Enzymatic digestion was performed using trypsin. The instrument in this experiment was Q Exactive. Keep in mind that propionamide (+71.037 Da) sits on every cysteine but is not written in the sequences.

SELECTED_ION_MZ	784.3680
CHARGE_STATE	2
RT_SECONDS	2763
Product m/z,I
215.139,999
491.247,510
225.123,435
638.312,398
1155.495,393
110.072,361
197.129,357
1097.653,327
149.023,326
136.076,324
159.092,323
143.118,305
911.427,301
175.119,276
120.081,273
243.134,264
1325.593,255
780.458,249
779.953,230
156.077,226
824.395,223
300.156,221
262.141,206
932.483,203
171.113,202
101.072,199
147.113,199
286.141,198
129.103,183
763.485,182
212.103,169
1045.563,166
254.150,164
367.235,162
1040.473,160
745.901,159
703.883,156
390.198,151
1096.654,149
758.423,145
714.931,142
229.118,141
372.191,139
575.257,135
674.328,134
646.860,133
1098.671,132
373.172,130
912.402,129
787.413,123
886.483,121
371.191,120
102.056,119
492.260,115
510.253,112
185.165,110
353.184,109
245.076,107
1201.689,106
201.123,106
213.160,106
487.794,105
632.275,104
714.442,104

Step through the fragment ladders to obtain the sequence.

For precursor m/z 784.3680 and charge 2+: neutral mass 1566.721 Da.

The y ladder begins at 19.018 (water plus a proton) and is read from the C-terminus:
y1 147.113: +128.095 = K
y2 262.141: +115.028 = D
y3 390.198: +128.057 = Q
y4 491.247: +101.049 = T
y5 638.312: +147.065 = F
y6 824.395: +186.083 = W
y7 911.427: +87.032 = S
y8 1040.473: +129.046 = E
y9 1155.495: +115.022 = D
y11 1325.593: +170.098 = a gap that may be A + V, or G + L/I (this step gives no order)
Last y ion to whole peptide (MH+): 242.14 = a gap that may be E + L/I, or K + N (this step gives no order)

b series read N-terminus first; origin at a proton (1.007):
b2 243.134: +242.127 = a gap that may be E + L/I, or K + N (this step gives no order)
b3 300.156: +57.022 = G

Joining the ladders at b 300.156 and y 1155.495: 113.09 = L/I

Combined: <gap 242.127>GLDESWFTQDK. These steps give only the mass of each gap. Read L as L or I.

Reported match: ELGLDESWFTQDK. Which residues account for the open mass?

242.127 = EL (calculated 242.127)
Its calculated mass is 1566.720 Da, and the precursor gives 1566.721.

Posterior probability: 99%
Annotated peaks: 215.139 a2, 491.247 y4, 225.123 b2-H2O, 638.312 y5, 1155.495 y9, 159.092 Imm-W, 143.118 int LG-CO, 911.427 y7, 120.081 Imm-F, 243.134 b2, 1325.593 y11, 824.395 y6, 300.156 b3, 262.141 y2, 171.113 int LG, 101.072 Imm-Q, 147.113 y1, 286.141 int GLD, 129.103 y1-H2O, 1040.473 y8, 390.198 y3, 229.118 int LD, 372.191 y3-H2O, 373.172 y3-NH3, 912.402 b8-H2O, 102.056 a1, 510.253 b5-H2O, 245.076 int DE, 201.123 int LD-CO